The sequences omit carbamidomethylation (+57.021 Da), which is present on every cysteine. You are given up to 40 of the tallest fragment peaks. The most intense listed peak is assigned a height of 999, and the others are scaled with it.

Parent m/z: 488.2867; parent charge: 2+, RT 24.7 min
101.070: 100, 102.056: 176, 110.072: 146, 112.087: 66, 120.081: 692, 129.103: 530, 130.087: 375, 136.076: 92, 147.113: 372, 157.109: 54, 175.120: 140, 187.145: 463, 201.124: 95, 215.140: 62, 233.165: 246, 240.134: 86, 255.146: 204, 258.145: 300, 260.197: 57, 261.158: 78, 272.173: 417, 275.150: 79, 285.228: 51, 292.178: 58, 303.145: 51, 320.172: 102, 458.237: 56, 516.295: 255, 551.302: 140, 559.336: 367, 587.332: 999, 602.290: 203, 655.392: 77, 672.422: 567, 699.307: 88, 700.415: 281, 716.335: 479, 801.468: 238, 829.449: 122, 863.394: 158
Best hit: RYPVAIEK (99%)
Calculated mass: 974.5549 Da
Explained intensity: 54%
Backbone bonds with an ion: 5 of 7
Neutral mass: 974.559 Da
Stretches of unproven order: R1-Y2, P3-V4
Assigned peaks:
587.332	b5
672.422	a6
129.103	y1-H2O
130.087	y1-NH3
147.113	y1
559.336	a5
258.145	y2-H2O
700.415	b6
516.295	b4
801.468	a7
102.056	E immonium
829.449	b7
320.172	b2
136.076	Y immonium
112.087	R-NH3 immonium
292.178	a2
303.145	b2-NH3

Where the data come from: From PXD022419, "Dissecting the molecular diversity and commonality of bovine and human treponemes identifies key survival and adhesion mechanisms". Recorded for this sample: material: cell pellet. Proteolysis was carried out with trypsin. What were the spectra measured on? Q Exactive.